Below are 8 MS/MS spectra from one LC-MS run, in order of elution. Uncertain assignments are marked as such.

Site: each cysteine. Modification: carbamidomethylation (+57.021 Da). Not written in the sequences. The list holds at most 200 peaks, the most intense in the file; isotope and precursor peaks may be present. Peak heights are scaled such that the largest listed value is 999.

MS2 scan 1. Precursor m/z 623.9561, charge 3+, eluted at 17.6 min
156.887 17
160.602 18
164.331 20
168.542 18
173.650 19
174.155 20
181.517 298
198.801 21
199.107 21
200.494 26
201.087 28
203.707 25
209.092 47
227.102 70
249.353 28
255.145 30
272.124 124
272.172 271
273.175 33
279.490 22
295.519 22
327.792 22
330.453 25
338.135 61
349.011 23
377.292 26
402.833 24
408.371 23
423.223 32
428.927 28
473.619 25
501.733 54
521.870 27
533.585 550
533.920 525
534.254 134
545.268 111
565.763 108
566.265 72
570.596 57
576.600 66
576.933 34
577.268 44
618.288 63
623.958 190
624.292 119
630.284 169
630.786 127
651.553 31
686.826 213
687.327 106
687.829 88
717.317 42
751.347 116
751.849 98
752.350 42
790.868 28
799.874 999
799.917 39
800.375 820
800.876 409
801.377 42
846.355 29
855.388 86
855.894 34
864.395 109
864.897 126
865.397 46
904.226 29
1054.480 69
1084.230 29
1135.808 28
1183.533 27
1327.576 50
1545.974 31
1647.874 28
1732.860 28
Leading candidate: AAEPELEQREGDGSEPR
Match confidence: 0.99
Alternative assignments: n/a
Modifications: none
Intensity explained: 83%
Organism: Chlamydomonas reinhardtii
Labelled peaks: 199.107 -> int. EP-28; 201.087 -> int. AE; 209.092 -> int. EP-18; 227.102 -> int. EP; 255.145 -> y(2)-17; 272.124 -> b(3); 272.172 -> y(2); 273.175 -> y(2) M+1; 501.733 -> y(9)^2; 533.585 -> y(14)^3; 533.920 -> y(14)^3 M+1; 534.254 -> y(14)^3 M+2; 545.268 -> y(5); 565.763 -> y(10)^2; 566.265 -> y(10)^2 M+1; 576.600 -> y(15)^3; 576.933 -> y(15)^3 M+1; 577.268 -> y(15)^3 M+2; 618.288 -> prec-17^3; 623.958 -> prec^3; 624.292 -> prec^3 M+1; 630.284 -> y(11)^2; 630.786 -> y(11)^2 M+1; 686.826 -> y(12)^2; 687.327 -> y(12)^2 M+1; 687.829 -> y(12)^2 M+2; 717.317 -> y(7); 751.347 -> y(13)^2; 751.849 -> y(13)^2 M+1; 752.350 -> y(13)^2 M+2; 790.868 -> y(14)-18^2; 799.874 -> y(14)^2; 800.375 -> y(14)^2 M+1; 800.876 -> y(14)^2 M+2; 801.377 -> y(14)^2 M+3; 846.355 -> y(8); 855.388 -> y(15)-18^2; 855.894 -> y(15)-18^2 M+1; 864.395 -> y(15)^2; 864.897 -> y(15)^2 M+1; 865.397 -> y(15)^2 M+2

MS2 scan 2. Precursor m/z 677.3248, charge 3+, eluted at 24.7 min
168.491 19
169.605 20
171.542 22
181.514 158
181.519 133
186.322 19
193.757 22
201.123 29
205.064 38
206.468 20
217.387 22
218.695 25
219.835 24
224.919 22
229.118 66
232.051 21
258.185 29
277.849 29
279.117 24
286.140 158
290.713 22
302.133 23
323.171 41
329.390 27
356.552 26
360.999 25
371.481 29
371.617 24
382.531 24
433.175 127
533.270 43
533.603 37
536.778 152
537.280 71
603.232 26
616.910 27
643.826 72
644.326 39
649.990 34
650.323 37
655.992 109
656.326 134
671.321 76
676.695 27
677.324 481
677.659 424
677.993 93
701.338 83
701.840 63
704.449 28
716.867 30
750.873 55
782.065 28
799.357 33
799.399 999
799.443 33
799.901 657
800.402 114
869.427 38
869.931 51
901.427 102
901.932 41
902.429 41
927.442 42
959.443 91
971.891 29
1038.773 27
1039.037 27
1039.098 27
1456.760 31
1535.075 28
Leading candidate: LDGM(ox)PVDVDEREQANVAR
Match confidence: 0.90
Alternative assignments: n/a
Modifications: oxidation on M4
Intensity explained: 74%
Organism: Chlamydomonas reinhardtii
Labelled peaks: 201.123 -> a(2); 205.064 -> int. GM(ox); 229.118 -> b(2); 286.140 -> b(3); 433.175 -> b(4); 536.778 -> y(9)^2; 537.280 -> y(9)^2 M+1; 643.826 -> y(11)^2; 644.326 -> y(11)^2 M+1; 655.992 -> prec-64^3; 656.326 -> prec-64^3 M+1; 671.321 -> prec-18^3; 677.324 -> prec^3; 677.659 -> prec^3 M+1; 677.993 -> prec^3 M+2; 701.338 -> y(12)^2; 701.840 -> y(12)^2 M+1; 750.873 -> y(13)^2; 799.399 -> y(14)^2; 799.901 -> y(14)^2 M+1; 800.402 -> y(14)^2 M+2; 869.427 -> y(16)-64^2; 869.931 -> y(16)-64^2 M+1; 901.427 -> y(16)^2; 901.932 -> y(16)^2 M+1; 902.429 -> y(16)^2 M+2

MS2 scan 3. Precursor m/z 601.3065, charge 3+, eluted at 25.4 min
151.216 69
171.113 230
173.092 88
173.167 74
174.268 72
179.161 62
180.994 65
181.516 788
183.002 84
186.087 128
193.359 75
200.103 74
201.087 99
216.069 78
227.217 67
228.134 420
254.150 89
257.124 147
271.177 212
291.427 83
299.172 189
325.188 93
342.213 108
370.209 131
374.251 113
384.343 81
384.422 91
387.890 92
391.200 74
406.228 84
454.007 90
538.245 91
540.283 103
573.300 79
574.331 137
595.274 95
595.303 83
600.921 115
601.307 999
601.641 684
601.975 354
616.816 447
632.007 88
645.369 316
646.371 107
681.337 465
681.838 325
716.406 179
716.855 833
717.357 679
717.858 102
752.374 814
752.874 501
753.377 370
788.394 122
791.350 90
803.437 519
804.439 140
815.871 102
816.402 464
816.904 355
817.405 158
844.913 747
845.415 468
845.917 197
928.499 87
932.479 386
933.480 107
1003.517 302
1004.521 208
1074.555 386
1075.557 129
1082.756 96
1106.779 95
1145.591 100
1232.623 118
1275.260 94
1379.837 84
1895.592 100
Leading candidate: LGGAAAESAAAESAAAEAKR
Match confidence: 0.99
Alternative assignments: n/a
Modifications: none
Intensity explained: 80%
Organism: Chlamydomonas reinhardtii
Labelled peaks: 171.113 -> b(2); 173.092 -> int. AE-28; 186.087 -> int. GGA; 200.103 -> int. GAA; 201.087 -> int. AE; 228.134 -> b(3); 257.124 -> int. GGAA; 271.177 -> a(4); 299.172 -> b(4); 342.213 -> a(5); 370.209 -> b(5); 374.251 -> y(3); 573.300 -> y(12)^2; 574.331 -> y(5); 595.303 -> prec-18^3; 601.307 -> prec^3; 601.641 -> prec^3 M+1; 601.975 -> prec^3 M+2; 616.816 -> y(13)^2; 645.369 -> y(6); 646.371 -> y(6) M+1; 681.337 -> y(14)^2; 681.838 -> y(14)^2 M+1; 716.406 -> y(7); 716.855 -> y(15)^2; 717.357 -> y(15)^2 M+1; 717.858 -> y(15)^2 M+2; 752.374 -> y(16)^2; 752.874 -> y(16)^2 M+1; 753.377 -> y(16)^2 M+2; 803.437 -> y(8); 804.439 -> y(8) M+1; 816.402 -> y(18)^2; 816.904 -> y(18)^2 M+1; 817.405 -> y(18)^2 M+2; 844.913 -> y(19)^2; 845.415 -> y(19)^2 M+1; 845.917 -> y(19)^2 M+2; 932.479 -> y(9); 933.480 -> y(9) M+1; 1003.517 -> y(10); 1004.521 -> y(10) M+1; 1074.555 -> y(11); 1075.557 -> y(11) M+1; 1145.591 -> y(12); 1232.623 -> y(13)

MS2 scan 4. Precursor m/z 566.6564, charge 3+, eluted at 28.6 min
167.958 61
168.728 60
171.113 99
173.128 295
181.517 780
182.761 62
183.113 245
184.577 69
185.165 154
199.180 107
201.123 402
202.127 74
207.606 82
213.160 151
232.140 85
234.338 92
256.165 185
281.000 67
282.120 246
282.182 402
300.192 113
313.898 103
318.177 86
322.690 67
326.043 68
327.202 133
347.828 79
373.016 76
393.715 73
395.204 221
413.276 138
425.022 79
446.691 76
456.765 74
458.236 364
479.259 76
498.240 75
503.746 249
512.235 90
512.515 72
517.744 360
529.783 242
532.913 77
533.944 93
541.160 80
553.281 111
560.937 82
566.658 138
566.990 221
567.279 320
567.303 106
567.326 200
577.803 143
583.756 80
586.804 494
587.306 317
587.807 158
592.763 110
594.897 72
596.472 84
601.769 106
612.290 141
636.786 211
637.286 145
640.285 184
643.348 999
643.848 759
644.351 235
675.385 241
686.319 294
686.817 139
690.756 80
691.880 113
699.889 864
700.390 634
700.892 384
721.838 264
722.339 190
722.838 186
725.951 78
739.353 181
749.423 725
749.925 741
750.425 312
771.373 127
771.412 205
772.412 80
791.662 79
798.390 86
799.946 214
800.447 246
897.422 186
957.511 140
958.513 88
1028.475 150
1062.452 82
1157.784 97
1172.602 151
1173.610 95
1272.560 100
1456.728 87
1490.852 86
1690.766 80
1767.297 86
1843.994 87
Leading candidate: VTVLLNTSVQGKPEGR
Match confidence: 0.99
Alternative assignments: n/a
Modifications: none
Intensity explained: 52%
Organism: Chlamydomonas reinhardtii
Labelled peaks: 173.128 -> a(2); 183.113 -> b(2)-18; 185.165 -> int. VL-28; 201.123 -> b(2); 202.127 -> b(2) M+1; 213.160 -> int. VL; 232.140 -> y(2); 282.182 -> b(3)-18; 300.192 -> b(3); 413.276 -> b(4); 458.236 -> y(4); 479.259 -> y(9)^2; 529.783 -> y(10)^2; 566.658 -> prec^3; 566.990 -> prec^3 M+1; 567.326 -> prec^3 M+2; 577.803 -> y(11)-18^2; 586.804 -> y(11)^2; 587.306 -> y(11)^2 M+1; 587.807 -> y(11)^2 M+2; 643.348 -> y(6); 644.351 -> y(6) M+1; 699.889 -> y(13)^2; 700.390 -> y(13)^2 M+1; 700.892 -> y(13)^2 M+2; 749.423 -> y(14)^2; 749.925 -> y(14)^2 M+1; 750.425 -> y(14)^2 M+2; 771.412 -> y(7); 772.412 -> y(7) M+1; 799.946 -> y(15)^2; 800.447 -> y(15)^2 M+1; 957.511 -> y(9); 958.513 -> y(9) M+1; 1172.602 -> y(11); 1173.610 -> y(11) M+1

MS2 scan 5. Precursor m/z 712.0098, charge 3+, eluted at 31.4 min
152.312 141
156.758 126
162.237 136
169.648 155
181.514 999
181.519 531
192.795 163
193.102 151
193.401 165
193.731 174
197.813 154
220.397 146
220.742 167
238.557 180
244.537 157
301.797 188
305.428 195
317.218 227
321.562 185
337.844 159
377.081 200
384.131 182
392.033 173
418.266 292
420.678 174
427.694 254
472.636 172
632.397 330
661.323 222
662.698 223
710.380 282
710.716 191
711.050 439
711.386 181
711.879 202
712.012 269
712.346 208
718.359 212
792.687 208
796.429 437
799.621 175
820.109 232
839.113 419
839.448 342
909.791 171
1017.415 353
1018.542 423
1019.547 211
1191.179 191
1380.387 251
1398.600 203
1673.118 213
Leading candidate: TSSMHPAAM(ox)SVEEQTITAVK
Match confidence: 0.50
Alternative assignments: TSSM(ox)HPAAMSVEEQTITAVK - 0.35
Organism: Chlamydomonas reinhardtii
Labelled peaks for the first candidate: 317.218 -> y(3); 418.266 -> y(4); 632.397 -> y(6); 712.012 -> prec^3; 712.346 -> prec^3 M+1; 1017.415 -> b(10); 1018.542 -> y(9); 1019.547 -> y(9) M+1

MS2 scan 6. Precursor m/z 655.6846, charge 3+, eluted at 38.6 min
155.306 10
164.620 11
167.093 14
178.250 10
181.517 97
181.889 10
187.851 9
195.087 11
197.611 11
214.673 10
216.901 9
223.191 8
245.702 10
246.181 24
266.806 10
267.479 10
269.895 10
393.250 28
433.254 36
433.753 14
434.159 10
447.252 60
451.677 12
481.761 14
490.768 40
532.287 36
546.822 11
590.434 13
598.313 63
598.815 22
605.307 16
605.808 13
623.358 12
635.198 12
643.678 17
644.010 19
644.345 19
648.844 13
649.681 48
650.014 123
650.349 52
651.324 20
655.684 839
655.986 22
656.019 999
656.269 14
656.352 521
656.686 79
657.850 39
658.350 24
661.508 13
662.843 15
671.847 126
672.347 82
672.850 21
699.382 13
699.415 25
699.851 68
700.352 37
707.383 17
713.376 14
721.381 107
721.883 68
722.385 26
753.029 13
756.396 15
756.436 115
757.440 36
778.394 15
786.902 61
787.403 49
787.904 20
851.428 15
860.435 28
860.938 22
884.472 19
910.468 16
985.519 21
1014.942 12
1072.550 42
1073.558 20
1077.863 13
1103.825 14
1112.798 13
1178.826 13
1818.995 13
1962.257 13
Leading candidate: RGVLATTGHSTNFVMFVK
Match confidence: 0.99
Alternative assignments: n/a
Modifications: none
Intensity explained: 83%
Organism: Chlamydomonas reinhardtii
Labelled peaks: 167.093 -> int. GH-28; 195.087 -> int. GH; 246.181 -> y(2); 393.250 -> y(3); 447.252 -> b(9)^2; 481.761 -> b(10)-18^2; 490.768 -> b(10)^2; 532.287 -> b(11)-18^2; 598.313 -> b(12)^2; 598.815 -> b(12)^2 M+1; 605.307 -> y(10)^2; 605.808 -> y(10)^2 M+1; 623.358 -> y(5); 649.681 -> prec-18^3; 650.014 -> prec-17^3; 650.349 -> prec-17^3 M+1; 655.684 -> prec^3; 656.019 -> prec^3 M+1; 656.352 -> prec^3 M+2; 656.686 -> prec^3 M+3; 662.843 -> b(13)-18^2; 671.847 -> b(13)^2; 672.347 -> b(13)^2 M+1; 672.850 -> b(13)^2 M+2; 699.415 -> b(7); 721.381 -> b(14)^2; 721.883 -> b(14)^2 M+1; 722.385 -> b(14)^2 M+2; 756.436 -> b(8); 757.440 -> b(8) M+1; 778.394 -> b(15)-17^2; 786.902 -> b(15)^2; 787.403 -> b(15)^2 M+1; 787.904 -> b(15)^2 M+2; 851.428 -> b(16)-18^2; 860.435 -> b(16)^2; 860.938 -> b(16)^2 M+1; 884.472 -> y(7); 985.519 -> y(8); 1072.550 -> y(9); 1073.558 -> y(9) M+1

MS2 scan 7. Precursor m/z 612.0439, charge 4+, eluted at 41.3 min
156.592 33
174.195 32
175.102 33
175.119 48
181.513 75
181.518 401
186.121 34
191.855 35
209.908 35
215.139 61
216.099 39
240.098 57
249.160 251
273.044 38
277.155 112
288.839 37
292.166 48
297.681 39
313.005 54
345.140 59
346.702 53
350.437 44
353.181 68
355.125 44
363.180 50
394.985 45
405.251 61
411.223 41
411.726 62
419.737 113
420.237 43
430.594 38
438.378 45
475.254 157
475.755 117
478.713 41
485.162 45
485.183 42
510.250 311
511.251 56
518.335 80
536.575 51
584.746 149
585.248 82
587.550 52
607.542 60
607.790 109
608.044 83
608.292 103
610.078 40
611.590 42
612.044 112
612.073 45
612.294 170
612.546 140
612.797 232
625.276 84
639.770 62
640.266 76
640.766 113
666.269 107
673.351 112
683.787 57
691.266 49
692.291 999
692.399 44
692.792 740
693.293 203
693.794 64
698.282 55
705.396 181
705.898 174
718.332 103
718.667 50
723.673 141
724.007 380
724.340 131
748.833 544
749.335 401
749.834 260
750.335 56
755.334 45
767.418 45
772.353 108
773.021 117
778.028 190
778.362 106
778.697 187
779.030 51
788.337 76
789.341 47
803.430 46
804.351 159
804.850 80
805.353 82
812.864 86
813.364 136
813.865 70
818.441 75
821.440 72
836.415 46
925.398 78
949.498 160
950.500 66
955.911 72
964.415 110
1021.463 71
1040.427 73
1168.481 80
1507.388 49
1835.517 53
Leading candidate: LYKLSSEQLSQQDHYDFGMR
Match confidence: 0.99
Alternative assignments: n/a
Modifications: none
Intensity explained: 69%
Organism: Chlamydomonas reinhardtii
Labelled peaks: 175.119 -> y(1); 216.099 -> int. SQ; 249.160 -> a(2); 277.155 -> b(2); 292.166 -> int. YK; 345.140 -> int. SEQ; 346.702 -> b(6)^2; 363.180 -> y(3); 405.251 -> b(3); 411.223 -> b(7)^2; 475.254 -> b(8)^2; 475.755 -> b(8)^2 M+1; 510.250 -> y(4); 511.251 -> y(4) M+1; 518.335 -> b(4); 584.746 -> y(9)^2; 585.248 -> y(9)^2 M+1; 607.542 -> prec-18^4; 607.790 -> prec-17^4; 608.044 -> prec-17^4 M+1; 608.292 -> prec-17^4 M+2; 612.044 -> prec^4; 612.294 -> prec^4 M+1; 612.546 -> prec^4 M+2; 612.797 -> prec^4 M+3; 625.276 -> y(5); 639.770 -> y(10)-18^2; 640.266 -> y(10)-17^2; 640.766 -> y(10)-17^2 M+1; 692.291 -> y(11)^2; 692.399 -> b(6); 692.792 -> y(11)^2 M+1; 693.293 -> y(11)^2 M+2; 693.794 -> y(11)^2 M+3; 723.673 -> y(18)^3; 748.833 -> y(12)^2; 749.335 -> y(12)^2 M+1; 749.834 -> y(12)^2 M+2; 750.335 -> y(12)^2 M+3; 778.028 -> y(19)^3; 778.362 -> y(19)^3 M+1; 778.697 -> y(19)^3 M+2; 779.030 -> y(19)^3 M+3; 788.337 -> y(6); 789.341 -> y(6) M+1; 803.430 -> b(7)-18; 804.351 -> y(13)-17^2; 804.850 -> y(13)-17^2 M+1; 805.353 -> y(13)-17^2 M+2; 812.864 -> y(13)^2; 813.364 -> y(13)^2 M+1; 813.865 -> y(13)^2 M+2; 821.440 -> b(7); 925.398 -> y(7); 949.498 -> b(8); 950.500 -> b(8) M+1; 955.911 -> y(16)-17^2; 964.415 -> y(16)^2; 1040.427 -> y(8); 1168.481 -> y(9)

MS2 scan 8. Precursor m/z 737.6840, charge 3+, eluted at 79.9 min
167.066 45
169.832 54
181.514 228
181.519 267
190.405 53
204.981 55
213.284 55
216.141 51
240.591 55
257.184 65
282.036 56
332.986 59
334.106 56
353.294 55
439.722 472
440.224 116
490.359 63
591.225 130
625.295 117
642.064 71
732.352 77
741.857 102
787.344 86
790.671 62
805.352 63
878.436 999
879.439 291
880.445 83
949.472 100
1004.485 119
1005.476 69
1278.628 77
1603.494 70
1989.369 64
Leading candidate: ADM(ox)WATIQLDTAPGVFESSR
Match confidence: 0.90
Alternative assignments: n/a
Modifications: oxidation on M3
Intensity explained: 62%
Labelled peaks: 334.106 -> b(3); 439.722 -> y(8)^2; 440.224 -> y(8)^2 M+1; 591.225 -> b(5); 625.295 -> y(5); 787.344 -> b(7)-18; 805.352 -> b(7); 878.436 -> y(8); 879.439 -> y(8) M+1; 880.445 -> y(8) M+2; 949.472 -> y(9); 1004.485 -> y(18)-17^2; 1278.628 -> y(12)

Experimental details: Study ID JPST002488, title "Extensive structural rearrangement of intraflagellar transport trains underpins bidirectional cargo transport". In terms of species, the sample is from Chlamydomonas reinhardtii. Recorded for this sample: strain: CC-4422 (dhc1b-3, mt+); genotype: dhc1b-3 temperature-sensitive dynein-2 heavy chain mutant; material: cilia; treatment: 34 °C for 10 hours, in situ DSSO cross-linking; medium: Tris-acetate-phosphate (TAP); extract: DSSO cross-linked peptides, size exclusion chromatography fraction; fraction: SEC C4. Proteins were cut into peptides with trypsin. Analysis was carried out on Orbitrap Eclipse.